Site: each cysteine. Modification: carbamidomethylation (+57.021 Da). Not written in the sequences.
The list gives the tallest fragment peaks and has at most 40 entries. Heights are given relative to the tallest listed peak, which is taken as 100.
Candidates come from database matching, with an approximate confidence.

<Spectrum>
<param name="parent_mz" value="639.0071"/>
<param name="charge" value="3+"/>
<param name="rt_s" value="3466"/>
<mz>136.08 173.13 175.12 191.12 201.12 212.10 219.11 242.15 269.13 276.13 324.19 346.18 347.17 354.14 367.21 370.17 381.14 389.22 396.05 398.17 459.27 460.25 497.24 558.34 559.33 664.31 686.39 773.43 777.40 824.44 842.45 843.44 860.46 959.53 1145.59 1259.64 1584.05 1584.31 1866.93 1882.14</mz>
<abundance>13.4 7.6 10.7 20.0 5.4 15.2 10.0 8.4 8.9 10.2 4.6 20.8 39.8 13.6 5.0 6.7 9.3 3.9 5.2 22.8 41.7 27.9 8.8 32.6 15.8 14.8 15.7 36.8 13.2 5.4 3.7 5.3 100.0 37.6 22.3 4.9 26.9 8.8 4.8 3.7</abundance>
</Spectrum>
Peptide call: AFQLVPNGEVSSQVLNGR - high, 99%
Mods: none
Chemical formula: C83H135N25O27
Theoretical neutral mass: 1913.9959 Da
Explained intensity: 78%
Source protein: Beta'-coat protein (A0A3Q0KCM5)
Protein positions: 522-539
Order not shown by the fragments: A1-F2, G8-E9, N16-G17
Fragment annotation: 175.12 y1, 346.18 y3, 459.27 y4, 558.34 y5, 686.39 y6, 773.43 y7, 860.46 y8, 959.53 y9, 1145.59 y11, 1259.64 y12, 219.11 b2, 347.17 b3, 460.25 b4, 559.33 b5, 842.45 y8-H2O, 843.44 y8-NH3, 191.12 a2, 212.10 internal-PN, 242.15 internal-QL, 269.13 internal-PNG, 276.13 internal-FQ, 389.22 internal-FQL, 398.17 internal-PNGE, 497.24 internal-PNGEV

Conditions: Sample organism: Schistosoma mansoni. Proteins were subjected to digestion with trypsin.